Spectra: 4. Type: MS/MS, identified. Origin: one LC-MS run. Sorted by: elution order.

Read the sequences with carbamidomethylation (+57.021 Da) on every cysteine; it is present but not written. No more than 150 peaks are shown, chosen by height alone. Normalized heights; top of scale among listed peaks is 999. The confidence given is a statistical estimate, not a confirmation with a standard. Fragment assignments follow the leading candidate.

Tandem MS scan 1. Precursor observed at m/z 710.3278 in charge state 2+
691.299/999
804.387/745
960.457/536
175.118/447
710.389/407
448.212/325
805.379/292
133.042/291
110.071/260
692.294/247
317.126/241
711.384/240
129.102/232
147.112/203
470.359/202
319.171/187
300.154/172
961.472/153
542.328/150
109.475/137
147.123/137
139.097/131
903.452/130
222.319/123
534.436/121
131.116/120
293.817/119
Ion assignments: {"175.118": "y1 +R", "319.171": "y3 +SG", "448.212": "y4 +E", "691.299": "y7 +GAD", "804.387": "y8 +I", "903.452": "y9 +V", "960.457": "y10 +G", "300.154": "b3 +ADL", "317.126": "internal-CGV", "133.042": "immonium C(cam)"}
Top hit: ADLCGVIGADESGR
Estimated confidence: firm, 99%
Theoretical neutral mass: 1418.6460 Da; Precursor error: -3.5 ppm; Matched intensity: 55%; Backbone bonds with an ion: 8 of 13; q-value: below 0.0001; Protein: D-beta-D-heptose 7-phosphate kinase, domain I of bifunctional protein HldE (rfaEa, A0A0K2GFG7); Location: 84-97

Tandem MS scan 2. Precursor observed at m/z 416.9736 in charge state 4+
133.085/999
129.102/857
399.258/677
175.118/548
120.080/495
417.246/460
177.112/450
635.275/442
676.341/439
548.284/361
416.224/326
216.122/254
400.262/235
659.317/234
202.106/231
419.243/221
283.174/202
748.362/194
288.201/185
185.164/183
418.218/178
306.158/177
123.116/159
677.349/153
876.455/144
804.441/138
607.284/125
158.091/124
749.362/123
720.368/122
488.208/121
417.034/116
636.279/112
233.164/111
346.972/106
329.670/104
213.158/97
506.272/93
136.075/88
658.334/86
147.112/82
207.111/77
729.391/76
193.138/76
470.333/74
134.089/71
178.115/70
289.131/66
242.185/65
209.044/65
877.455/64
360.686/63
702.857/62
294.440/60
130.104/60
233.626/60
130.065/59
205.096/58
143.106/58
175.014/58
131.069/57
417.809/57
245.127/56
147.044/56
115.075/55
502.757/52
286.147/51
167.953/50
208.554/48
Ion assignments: {"175.118": "y1 +R", "306.158": "y2 +M", "419.243": "y3 +L", "548.284": "y4 +E", "676.341": "y5 +Q", "804.441": "y6 +K", "702.857": "y11²⁺", "748.362": "b6", "158.091": "y1-NH3", "289.131": "y2-NH3", "658.334": "y5-H2O", "659.317": "y5-NH3", "329.670": "y5-H2O²⁺", "233.164": "a2", "720.368": "a6", "488.208": "internal-SRDE", "120.080": "immonium F", "677.349": "y5 M+1", "749.362": "b6 M+1"}
Top hit: IFSRDELKQELMR
Estimated confidence: firm, 99%
Theoretical neutral mass: 1663.8716 Da; Precursor error: -3.8 ppm; Matched intensity: 32%; Backbone bonds with an ion: 8 of 12; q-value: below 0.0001; Protein: UDP-glucose 4-epimerase (capD, A0A0K2GG11); Location: 37-49

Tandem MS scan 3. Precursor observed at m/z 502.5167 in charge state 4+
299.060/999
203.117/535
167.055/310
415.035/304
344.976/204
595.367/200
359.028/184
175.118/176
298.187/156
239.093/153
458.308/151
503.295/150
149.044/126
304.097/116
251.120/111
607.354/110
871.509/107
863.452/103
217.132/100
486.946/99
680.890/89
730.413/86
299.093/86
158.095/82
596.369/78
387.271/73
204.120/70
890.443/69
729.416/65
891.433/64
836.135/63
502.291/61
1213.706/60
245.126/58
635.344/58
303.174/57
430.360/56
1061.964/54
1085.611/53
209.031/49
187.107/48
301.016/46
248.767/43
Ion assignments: {"175.118": "y1 +R", "387.271": "y3 +LV", "458.308": "y4 +A", "595.367": "y5 +H", "298.187": "y5²⁺", "871.509": "y7 +YI", "1085.611": "y9 +DV", "1213.706": "y10 +K", "607.354": "y10²⁺", "680.890": "y11²⁺ +F", "729.416": "y12²⁺ +P", "158.095": "y1-NH3", "251.120": "a2", "304.097": "internal-MGD", "596.369": "y5 M+1"}
Top hit: FMGDVPFKDVYIHALVR
Estimated confidence: firm, 99%
Theoretical neutral mass: 2006.0448 Da; Precursor error: -3.5 ppm; Matched intensity: 28%; Backbone bonds with an ion: 9 of 16; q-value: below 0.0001; Protein: Valine--tRNA ligase (valS, A0A0K2GDE5); Location: 534-550

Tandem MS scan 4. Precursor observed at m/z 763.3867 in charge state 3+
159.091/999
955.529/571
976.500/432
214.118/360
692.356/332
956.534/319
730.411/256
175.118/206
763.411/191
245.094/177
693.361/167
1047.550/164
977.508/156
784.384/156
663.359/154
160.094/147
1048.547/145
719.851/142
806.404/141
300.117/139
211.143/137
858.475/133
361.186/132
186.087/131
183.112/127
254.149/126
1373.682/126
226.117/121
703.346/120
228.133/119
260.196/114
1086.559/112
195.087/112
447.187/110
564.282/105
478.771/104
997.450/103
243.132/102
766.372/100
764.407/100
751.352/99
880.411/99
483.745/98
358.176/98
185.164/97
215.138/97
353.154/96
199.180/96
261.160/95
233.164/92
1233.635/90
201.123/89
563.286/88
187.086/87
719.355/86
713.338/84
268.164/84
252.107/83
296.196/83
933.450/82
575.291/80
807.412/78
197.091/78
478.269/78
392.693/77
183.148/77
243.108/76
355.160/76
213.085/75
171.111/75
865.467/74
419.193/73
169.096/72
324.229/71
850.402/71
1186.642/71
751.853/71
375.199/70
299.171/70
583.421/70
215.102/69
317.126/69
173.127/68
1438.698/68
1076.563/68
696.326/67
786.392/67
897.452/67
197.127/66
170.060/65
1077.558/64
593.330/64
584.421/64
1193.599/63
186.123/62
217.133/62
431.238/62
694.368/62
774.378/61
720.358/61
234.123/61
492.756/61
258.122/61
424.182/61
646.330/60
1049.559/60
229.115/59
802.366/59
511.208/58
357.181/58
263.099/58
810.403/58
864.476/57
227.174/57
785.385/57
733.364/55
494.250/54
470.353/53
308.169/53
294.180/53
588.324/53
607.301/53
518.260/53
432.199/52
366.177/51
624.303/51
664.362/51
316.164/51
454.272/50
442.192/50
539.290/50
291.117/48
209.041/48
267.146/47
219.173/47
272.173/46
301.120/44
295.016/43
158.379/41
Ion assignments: {"197.127": "y3²⁺ +FVK", "692.356": "y6 +PSD", "806.404": "y7 +N", "976.500": "y9 +GL", "1047.550": "y10 +A", "1233.635": "y11 +W", "300.117": "b3 +SPD", "442.192": "b5 +AA", "713.338": "b8 +SLA", "784.384": "b9 +A", "897.452": "b10 +L", "1373.682": "y13-H2O", "424.182": "b5-H2O", "511.208": "b6-H2O", "624.303": "b7-H2O", "766.372": "b9-H2O", "355.160": "internal-PDAA", "447.187": "internal-PSDF", "159.091": "immonium W", "160.094": "immonium W M+1", "301.120": "b3 M+1", "693.361": "y6 M+1", "694.368": "y6 M+2", "785.385": "b9 M+1", "807.412": "y7 M+1", "977.508": "y9 M+1", "1048.547": "y10 M+1", "1049.559": "y10 M+2"}
Top hit: SPDAASLAALSAWAGLNPSDFVK
Estimated confidence: good, 90%
Theoretical neutral mass: 2287.1485 Da; Precursor error: -4.4 ppm; Matched intensity: 29%; Backbone bonds with an ion: 11 of 22; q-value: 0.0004; Protein: XRE family transcriptional regulator (NITMOv2_4844, A0A0K2GKR1); Location: 50-72
Likely interfering peptide: VNFLLSIPM[Oxidation]LFFM[Oxidation]GAGSHFK, 3+, precursor 763.39. Ions: b2 214.118, y2 294.180, b3 361.186, y3 431.238, y5 575.291, y6 646.330, y7 703.346, y9 997.450

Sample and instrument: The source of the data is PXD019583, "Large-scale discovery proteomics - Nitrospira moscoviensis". Taxon: Nitrospira moscoviensis. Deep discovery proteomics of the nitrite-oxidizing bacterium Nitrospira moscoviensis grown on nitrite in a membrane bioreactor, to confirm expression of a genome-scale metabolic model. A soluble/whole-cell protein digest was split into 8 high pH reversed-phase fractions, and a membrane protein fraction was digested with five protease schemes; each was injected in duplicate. Experimental condition: run type: fraction series; strain: M-1; genome: NZ_CP011801.1; material: cells; medium: NOB mineral salts medium with nitrite; setting: membrane bioreactor, steady state; extract: soluble protein fraction, high pH reversed-phase fractionated; fraction: high pH fraction 8. Proteins were proteolysed with trypsin. Instrument = Q Exactive.